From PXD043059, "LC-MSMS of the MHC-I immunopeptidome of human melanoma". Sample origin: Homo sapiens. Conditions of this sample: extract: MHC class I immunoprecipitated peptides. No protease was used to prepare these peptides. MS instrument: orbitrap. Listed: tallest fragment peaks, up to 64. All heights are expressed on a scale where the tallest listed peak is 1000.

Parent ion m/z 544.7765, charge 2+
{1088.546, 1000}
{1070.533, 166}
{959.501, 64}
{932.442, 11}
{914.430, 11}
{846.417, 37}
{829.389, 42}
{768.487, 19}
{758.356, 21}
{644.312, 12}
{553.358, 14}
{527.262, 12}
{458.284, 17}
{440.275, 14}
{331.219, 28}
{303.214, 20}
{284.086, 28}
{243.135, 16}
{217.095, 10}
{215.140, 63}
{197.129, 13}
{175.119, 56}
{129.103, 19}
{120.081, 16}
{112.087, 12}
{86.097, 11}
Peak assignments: 1088.546 -> prec, 959.501 -> y8, 215.140 -> a2, 175.119 -> y1, 829.389 -> y7-NH3, 846.417 -> y7, 331.219 -> y2, 758.356 -> y6-NH3, 243.135 -> b2, 644.312 -> y5-NH3, 112.087 -> R-NH3 immonium, 86.097 -> L/I immonium, 914.430 -> b8
Plausible peptides:
#1 EIANSNERR, confident, 98%
Elemental formula: C42H73N17O17
Precursor mass error: +1.3 ppm
Protein: Transcription factor AP-4 (TFAP4, Q01664)
Taxon: Homo sapiens
Order not shown by the fragments: A3-E7